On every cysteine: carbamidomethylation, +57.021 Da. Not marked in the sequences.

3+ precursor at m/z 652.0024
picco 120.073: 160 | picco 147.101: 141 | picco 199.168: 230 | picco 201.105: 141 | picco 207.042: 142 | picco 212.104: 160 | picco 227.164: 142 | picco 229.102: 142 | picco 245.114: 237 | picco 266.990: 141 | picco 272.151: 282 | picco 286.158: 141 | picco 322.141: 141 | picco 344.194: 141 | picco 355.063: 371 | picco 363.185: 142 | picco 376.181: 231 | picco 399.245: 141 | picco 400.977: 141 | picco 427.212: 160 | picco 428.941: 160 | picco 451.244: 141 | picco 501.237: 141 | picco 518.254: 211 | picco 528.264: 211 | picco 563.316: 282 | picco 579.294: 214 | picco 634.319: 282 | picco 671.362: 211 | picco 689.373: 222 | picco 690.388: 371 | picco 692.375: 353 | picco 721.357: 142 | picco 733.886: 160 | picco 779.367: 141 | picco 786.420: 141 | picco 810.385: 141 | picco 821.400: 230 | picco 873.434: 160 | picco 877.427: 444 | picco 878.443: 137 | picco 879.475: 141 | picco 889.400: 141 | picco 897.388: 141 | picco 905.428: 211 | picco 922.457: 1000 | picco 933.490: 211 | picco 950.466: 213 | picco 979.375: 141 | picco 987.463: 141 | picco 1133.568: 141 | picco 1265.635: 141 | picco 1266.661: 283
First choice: LLSPFMPFVTEELFQR (high)
PTMs: none
Calculated mass: 1953.0070 Da
Mass error: -11.1 ppm
Explained intensity: 26%
Backbone bonds with an ion: 6 of 15
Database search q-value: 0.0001
From protein: Valine--tRNA ligase (VARS1, P26640)
Position in protein: 1059-1074
Protein's organism: Homo sapiens
Observed mass: 1952.985 Da
Interpreted peaks: 344.19: internal-PFV; 671.36: b6-H2O; 689.37: b6; 692.38: y5; 786.42: b7; 821.40: y6; 905.43: y7-NH3; 922.46: y7; 933.49: b8; 1265.64: y10

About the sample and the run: Organism(s): Homo sapiens. Sample details: strain: induced pluripotent stem cell line 606A1, passage 46; material: cell lysate. The proteins were cleaved with trypsin. What were the spectra measured on? TripleTOF 5600.